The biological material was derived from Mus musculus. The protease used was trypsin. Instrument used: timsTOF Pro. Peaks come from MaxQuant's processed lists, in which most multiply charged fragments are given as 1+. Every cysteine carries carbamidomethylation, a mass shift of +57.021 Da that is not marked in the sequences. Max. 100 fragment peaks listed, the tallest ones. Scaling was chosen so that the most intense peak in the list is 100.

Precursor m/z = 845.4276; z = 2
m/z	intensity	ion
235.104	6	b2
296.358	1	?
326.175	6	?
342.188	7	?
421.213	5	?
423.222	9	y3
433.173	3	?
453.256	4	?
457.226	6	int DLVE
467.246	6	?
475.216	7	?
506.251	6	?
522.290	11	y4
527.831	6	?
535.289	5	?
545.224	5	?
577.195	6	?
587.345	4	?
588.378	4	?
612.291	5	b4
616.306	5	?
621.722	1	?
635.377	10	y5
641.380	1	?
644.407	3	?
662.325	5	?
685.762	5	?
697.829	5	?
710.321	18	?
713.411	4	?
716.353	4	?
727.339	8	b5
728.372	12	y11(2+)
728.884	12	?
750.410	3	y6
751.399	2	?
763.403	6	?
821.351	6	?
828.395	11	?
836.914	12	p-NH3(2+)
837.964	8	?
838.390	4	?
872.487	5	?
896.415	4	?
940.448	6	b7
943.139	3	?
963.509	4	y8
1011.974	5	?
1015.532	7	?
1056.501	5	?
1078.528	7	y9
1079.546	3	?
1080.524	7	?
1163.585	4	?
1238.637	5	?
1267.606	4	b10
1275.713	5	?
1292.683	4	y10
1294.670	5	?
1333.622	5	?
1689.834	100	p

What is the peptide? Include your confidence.
FSYK(hib)DNVDLVEFK - 0.90

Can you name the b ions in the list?
b2, b4, b5, b7 and b10.

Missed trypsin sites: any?
None present.